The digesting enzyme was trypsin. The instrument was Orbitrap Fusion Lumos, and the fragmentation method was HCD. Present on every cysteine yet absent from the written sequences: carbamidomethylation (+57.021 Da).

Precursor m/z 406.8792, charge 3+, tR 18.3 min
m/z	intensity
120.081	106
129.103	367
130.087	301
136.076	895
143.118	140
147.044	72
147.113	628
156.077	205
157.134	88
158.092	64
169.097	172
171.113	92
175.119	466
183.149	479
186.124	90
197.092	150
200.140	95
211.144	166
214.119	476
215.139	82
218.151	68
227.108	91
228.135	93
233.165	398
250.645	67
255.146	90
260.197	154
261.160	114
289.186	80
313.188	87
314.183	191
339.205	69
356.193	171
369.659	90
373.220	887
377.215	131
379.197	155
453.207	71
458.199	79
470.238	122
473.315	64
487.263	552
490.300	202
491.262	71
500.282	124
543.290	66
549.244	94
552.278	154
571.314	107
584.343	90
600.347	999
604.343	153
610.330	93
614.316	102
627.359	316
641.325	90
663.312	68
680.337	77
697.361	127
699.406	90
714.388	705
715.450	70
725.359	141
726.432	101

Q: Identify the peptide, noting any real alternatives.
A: YGNGTVHLTTR
Assignment confidence: 99%

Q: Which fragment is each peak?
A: 136.076 -> Imm-Y, 158.092 -> y1-NH3, 175.119 -> y1, 314.183 -> y5^2+, 377.215 -> y3, 490.300 -> y4, 491.262 -> y9-NH3^2+, 610.330 -> y5-NH3, 627.359 -> y5, 726.432 -> y6
Likely interfering peptide: VNLNPTR (2+, m/z 407.23): 214.119 -> b2, 373.220 -> y3, 487.263 -> y4, 600.347 -> y5, 714.388 -> y6